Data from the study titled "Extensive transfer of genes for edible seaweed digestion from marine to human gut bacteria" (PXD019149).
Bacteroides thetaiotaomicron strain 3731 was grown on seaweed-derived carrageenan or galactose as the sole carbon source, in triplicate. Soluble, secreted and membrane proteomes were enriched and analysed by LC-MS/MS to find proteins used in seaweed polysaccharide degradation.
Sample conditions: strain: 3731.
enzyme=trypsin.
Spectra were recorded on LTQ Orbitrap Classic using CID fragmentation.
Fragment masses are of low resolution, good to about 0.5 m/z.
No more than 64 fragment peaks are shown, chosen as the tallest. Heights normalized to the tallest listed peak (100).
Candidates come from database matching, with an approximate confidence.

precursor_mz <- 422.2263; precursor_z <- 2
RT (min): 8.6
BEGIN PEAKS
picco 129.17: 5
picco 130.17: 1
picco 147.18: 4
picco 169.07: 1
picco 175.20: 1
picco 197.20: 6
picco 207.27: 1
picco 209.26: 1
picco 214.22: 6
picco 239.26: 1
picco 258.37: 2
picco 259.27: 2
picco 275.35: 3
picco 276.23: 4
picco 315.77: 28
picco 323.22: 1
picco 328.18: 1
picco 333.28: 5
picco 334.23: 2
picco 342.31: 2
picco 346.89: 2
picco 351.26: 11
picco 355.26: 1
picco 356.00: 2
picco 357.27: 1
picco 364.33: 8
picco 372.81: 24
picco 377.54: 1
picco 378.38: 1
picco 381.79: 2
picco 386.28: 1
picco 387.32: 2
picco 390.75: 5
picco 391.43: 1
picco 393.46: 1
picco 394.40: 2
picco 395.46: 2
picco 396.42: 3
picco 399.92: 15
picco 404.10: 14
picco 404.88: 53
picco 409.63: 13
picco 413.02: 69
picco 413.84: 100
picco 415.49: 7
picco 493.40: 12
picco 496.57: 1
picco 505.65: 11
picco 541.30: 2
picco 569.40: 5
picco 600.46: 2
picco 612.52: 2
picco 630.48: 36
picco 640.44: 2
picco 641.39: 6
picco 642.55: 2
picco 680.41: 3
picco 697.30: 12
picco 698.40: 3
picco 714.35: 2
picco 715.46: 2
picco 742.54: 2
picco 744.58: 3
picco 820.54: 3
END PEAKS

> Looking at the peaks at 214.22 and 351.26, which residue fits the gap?
The observed gap, 137.04, agrees with the residue mass of histidine (H), 137.06.

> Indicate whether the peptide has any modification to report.
No, none to report.

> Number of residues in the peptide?
A total of 7 residues.

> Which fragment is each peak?
147.18 (y1 +K) | 275.35 (y2 +Q) | 493.40 (y4 +AF) | 630.48 (y5 +H) | 315.77 (y5++) | 744.58 (y6 +N) | 372.81 (y6++) | 214.22 (b2 +VN) | 351.26 (b3 +H) | 569.40 (b5 +AF) | 697.30 (b6 +Q) | 129.17 (y1-H2O) | 197.20 (b2-NH3) | 333.28 (b3-H2O) | 680.41 (b6-NH3) | 413.02 (prec-H2O++) | 698.40 (b6 isotope)

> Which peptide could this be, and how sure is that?
VNHAFQK
Match confidence: high
Could also be: none in contention

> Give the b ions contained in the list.
b2, b3, b5 and b6.

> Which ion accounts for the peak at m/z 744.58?
The identity of the m/z 744.58 peak is y6: the last 6 residues (NHAFQK), charge 1+.

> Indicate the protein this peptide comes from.
YtxH domain-containing protein (DW011_20735, A0A415LVT3), residues 38 to 44 (not unique: other genes encoding it, 3).

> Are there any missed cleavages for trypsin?
None present.